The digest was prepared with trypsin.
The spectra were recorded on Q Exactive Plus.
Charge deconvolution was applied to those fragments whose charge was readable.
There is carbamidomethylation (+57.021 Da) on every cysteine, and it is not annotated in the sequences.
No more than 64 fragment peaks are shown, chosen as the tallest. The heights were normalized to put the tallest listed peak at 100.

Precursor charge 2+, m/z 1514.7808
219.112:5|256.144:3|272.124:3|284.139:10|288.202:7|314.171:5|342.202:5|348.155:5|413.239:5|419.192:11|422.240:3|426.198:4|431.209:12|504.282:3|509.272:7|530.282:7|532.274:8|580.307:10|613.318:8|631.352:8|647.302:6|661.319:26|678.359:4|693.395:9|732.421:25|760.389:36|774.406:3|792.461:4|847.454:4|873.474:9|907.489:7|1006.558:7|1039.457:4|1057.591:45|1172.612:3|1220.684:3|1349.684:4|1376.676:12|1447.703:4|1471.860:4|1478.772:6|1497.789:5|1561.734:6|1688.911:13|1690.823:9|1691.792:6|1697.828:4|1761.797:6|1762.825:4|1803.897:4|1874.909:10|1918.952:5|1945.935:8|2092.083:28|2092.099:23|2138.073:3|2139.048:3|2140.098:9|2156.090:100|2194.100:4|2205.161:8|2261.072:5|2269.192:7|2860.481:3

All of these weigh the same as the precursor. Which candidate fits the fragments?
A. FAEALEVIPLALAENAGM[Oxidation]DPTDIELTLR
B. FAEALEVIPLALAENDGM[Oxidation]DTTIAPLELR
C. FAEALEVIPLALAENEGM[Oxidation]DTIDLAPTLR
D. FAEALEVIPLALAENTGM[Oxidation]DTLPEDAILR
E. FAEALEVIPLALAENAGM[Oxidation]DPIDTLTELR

The answer is FAEALEVIPLALAENAGM[Oxidation]DPIDTLTELR, option E. Ion types: b and y; matched: 19 for A, 16 for B, 16 for C, 16 for D and 21 for E.

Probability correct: 0.99
What each peak is: {"288.202": "y2", "732.421": "y6", "847.454": "y7", "1057.591": "y9", "1172.612": "y10", "1376.676": "y12", "1447.703": "y13", "1561.734": "y14", "1690.823": "y15", "1761.797": "y16", "1874.909": "y17", "1945.935": "y18", "2156.090": "y20", "2269.192": "y21", "219.112": "b2", "348.155": "b3", "419.192": "b4", "532.274": "b5", "661.319": "b6", "760.389": "b7", "873.474": "b8", "1697.828": "y16-64", "2092.083": "y20-64", "2138.073": "y20-18", "2139.048": "y20-17", "2205.161": "y21-64", "504.282": "a5", "272.124": "internal AEA", "314.171": "internal EAL", "342.202": "internal LEV", "413.239": "internal ALEV"}